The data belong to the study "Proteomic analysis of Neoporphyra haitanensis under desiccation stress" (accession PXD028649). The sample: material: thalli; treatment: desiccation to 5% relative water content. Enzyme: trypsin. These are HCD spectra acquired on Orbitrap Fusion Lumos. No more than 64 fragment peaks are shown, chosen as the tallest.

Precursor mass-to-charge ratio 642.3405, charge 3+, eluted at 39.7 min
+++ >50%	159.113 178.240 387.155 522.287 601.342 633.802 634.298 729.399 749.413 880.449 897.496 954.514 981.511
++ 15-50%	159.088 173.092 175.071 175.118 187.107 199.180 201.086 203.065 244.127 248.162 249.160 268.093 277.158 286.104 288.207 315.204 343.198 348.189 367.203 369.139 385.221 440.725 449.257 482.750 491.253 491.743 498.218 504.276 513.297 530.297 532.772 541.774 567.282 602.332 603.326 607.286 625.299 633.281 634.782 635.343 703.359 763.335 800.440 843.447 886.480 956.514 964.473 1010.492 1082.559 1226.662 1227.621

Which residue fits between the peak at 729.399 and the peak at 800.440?
The match is alanine (A): gap 71.041, residue mass 71.037.

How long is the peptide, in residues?
19 residues.

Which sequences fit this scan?
SVGVIGWGSQGPAQAQNLR 99%

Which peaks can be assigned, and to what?
175.12 is y1, 288.21 is y2, 530.30 is y4, 601.34 is y5, 729.40 is y6, 800.44 is y7, 897.50 is y8, 449.26 is y8++, 954.51 is y9, 1082.56 is y10, 187.11 is b2, 244.13 is b3, 343.20 is b4, 513.30 is b6, 843.45 is b9, 385.22 is y3-NH3, 880.45 is y8-NH3, 1010.49 is b11-H2O, 159.11 is a2, 315.20 is a4

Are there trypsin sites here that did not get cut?
No site was missed.